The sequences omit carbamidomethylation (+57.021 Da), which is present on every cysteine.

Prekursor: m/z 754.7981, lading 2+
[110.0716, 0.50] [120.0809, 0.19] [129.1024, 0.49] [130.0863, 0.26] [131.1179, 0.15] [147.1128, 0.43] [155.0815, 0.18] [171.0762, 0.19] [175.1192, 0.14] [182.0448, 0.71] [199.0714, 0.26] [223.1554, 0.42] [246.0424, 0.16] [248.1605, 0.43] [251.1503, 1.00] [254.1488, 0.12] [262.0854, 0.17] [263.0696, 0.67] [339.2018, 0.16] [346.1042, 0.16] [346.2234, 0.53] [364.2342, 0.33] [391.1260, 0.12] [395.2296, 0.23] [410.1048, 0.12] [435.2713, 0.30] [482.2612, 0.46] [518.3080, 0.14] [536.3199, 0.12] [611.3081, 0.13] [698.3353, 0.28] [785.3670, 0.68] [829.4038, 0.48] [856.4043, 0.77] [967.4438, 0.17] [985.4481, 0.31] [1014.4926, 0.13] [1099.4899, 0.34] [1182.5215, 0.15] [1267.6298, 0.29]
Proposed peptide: DM(+15.99)M(+15.99)NEASSESFTK, probability 99%
Measured neutral mass: 1507.582 Da
Peak annotations: 856.4043 [y8], 785.3670 [y7], 263.0696 [b2], 129.1024 [y1-18], 482.2612 [y4], 147.1128 [y1], 248.1605 [y2], 1099.4899 [y10], 985.4481 [y9], 698.3353 [y6], 199.0714 [b2-64], 130.0863 [y1-17], 395.2296 [y3], 120.0809 [imm(F)], 262.0854 [internal M(+15.99)N], 967.4438 [y9-18], 346.1042 [b3-64], 1182.5215 [y11-64], 611.3081 [y5], 410.1048 [b3], 391.1260 [internal M(+15.99)NE]

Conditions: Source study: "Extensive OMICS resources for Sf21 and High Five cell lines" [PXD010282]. The study covers Spodoptera frugiperda and Trichoplusia ni. Experimental condition: strain: Sf21; material: cells; extract: tryptic peptides, high pH reversed-phase prefractionated; method: MaxQuant Andromeda peak list, HCD FTMS. The proteins had been digested by trypsin. Processing: isotope clusters collapsed and converted to charge 1; other peaks left as measured.